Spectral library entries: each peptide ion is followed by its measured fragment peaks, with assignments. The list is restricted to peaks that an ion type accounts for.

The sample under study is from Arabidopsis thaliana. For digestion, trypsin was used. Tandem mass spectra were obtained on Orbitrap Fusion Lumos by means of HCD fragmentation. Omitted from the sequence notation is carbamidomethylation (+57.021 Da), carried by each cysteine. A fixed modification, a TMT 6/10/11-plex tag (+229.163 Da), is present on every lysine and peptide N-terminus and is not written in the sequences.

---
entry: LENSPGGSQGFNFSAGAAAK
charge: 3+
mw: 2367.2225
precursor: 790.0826
mz_values: [120.081, 230.170, 262.119, 376.277, 447.314, 472.299, 518.352, 586.341, 589.389, 645.379, 646.410, 673.373, 717.448, 804.480, 827.448, 884.469, 951.549, 971.502, 1065.592, 1099.560, 1156.583, 1303.648, 1417.686]
intensity_values: [26, 17, 15, 45, 69, 12, 65, 21, 28, 11, 100, 70, 45, 52, 17, 30, 14, 24, 13, 33, 33, 19, 12]
annotation: ["immonium F", "tag ion", "internal-FN", "y1", "y2", "b2", "y3", "b3", "y4", "a4", "y5", "b4", "y6", "y7", "b6", "b7", "y8", "b8", "y9", "b9", "b10", "b11", "b12"]
Est. probability: 99%